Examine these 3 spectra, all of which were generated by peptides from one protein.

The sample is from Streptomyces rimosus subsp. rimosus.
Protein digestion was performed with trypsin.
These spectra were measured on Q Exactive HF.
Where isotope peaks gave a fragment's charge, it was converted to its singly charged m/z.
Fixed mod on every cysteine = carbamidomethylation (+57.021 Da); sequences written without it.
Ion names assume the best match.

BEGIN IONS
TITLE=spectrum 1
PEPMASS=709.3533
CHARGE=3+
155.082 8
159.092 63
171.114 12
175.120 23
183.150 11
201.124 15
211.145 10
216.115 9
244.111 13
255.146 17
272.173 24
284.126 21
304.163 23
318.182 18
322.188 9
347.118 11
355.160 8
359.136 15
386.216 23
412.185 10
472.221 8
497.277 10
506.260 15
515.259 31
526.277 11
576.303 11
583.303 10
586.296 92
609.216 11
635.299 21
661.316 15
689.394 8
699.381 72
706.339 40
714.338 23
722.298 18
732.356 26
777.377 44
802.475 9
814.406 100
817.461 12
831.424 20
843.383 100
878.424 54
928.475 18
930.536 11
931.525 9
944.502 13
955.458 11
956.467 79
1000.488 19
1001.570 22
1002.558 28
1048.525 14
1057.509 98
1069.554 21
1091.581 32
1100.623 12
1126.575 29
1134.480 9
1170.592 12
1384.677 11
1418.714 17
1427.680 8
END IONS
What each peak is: 175.120 y1 +R; 272.173 y2 +P; 386.216 y3 +N; 515.259 y4 +E; 586.296 y5 +A; 699.381 y6 +I; 814.406 y7 +D; 1000.488 y8 +W; 1057.509 y9 +G; 1170.592 y10 +L; 322.188 b3 +IAH; 526.277 b5 +GF; 583.303 b6 +G; 714.338 b7 +M; 843.383 b8 +E; 956.467 b9 +L; 1069.554 b10 +L; 1126.575 b11 +G; 1427.680 b13 +WD; 255.146 y2-NH3; 928.475 a9; 171.114 internal LG; 216.115 internal GW-CO; 244.111 internal GW; 359.136 internal GWD; 412.185 internal AENP; 472.221 internal LGWD; 159.092 immonium W
Candidate peptides:
1. IAHGFGMELLGWDIAENPR 99%

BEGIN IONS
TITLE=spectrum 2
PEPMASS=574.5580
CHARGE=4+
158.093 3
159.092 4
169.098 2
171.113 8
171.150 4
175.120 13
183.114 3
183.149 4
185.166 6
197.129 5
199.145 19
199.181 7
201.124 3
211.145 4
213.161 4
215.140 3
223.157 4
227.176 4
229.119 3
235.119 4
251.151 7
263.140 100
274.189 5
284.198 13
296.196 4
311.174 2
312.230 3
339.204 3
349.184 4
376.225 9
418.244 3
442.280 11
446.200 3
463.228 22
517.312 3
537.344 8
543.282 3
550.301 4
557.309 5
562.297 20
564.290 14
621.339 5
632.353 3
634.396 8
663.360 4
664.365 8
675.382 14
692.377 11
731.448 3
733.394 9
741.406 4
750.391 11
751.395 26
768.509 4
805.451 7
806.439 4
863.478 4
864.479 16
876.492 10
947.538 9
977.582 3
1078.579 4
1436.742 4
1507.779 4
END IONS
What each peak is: 175.120 y1 +R; 349.184 y3 +SS; 463.228 y4 +N; 562.297 y5 +V; 675.382 y6 +L; 251.151 b2 +HL; 550.301 b5 +IDA; 621.339 b6 +A; 311.174 b6^2+; 692.377 b7 +A; 805.451 b8 +L; 876.492 b9 +A; 947.538 b10 +A; 1078.579 b11 +M; 1436.742 b14 +KDD; 1507.779 b15 +A; 158.093 y1-NH3; 446.200 y4-NH3; 223.157 a2
Candidate peptides:
1. HLIDAAALAAMKDDAILVNSSR 99%

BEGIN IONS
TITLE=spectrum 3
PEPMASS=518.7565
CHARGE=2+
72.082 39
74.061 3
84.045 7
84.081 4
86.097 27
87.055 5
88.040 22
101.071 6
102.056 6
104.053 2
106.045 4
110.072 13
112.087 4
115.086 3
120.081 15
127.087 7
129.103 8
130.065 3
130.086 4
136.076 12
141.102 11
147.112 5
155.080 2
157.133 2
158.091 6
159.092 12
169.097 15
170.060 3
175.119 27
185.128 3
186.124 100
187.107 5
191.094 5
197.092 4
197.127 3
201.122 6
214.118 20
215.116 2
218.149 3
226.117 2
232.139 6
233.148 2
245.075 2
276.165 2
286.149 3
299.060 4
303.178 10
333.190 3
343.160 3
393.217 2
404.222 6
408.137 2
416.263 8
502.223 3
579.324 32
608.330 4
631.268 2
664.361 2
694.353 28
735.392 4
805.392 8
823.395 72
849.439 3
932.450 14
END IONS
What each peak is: 175.119 y1 +R; 232.139 y2 +G; 303.178 y3 +A; 416.263 y4 +L; 579.324 y5 +Y; 694.353 y6 +D; 823.395 y7 +E; 214.118 b2 +NV; 343.160 b3 +E; 158.091 y1-NH3; 215.116 y2-NH3; 286.149 y3-NH3; 805.392 y7-H2O; 197.092 b2-NH3; 87.055 a1; 186.124 a2; 157.133 internal LA-CO; 185.128 internal LA; 245.075 internal ED; 408.137 internal EDY; 72.082 immonium V; 84.045 immonium E-H2O; 86.097 immonium L/I; 88.040 immonium D; 102.056 immonium E; 112.087 immonium R-NH3; 136.076 immonium Y
Candidate peptides:
1. NVEDYLAGR 99%

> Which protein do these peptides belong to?
D-lactate dehydrogenase (ldhA, A0ABY3Z962).

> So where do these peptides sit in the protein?
IAHGFGMELLGWDIAENPR (161-179), HLIDAAALAAMKDDAILVNSSR (212-233), NVEDYLAGR (313-321).

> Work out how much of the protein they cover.
50/338 residues (15%).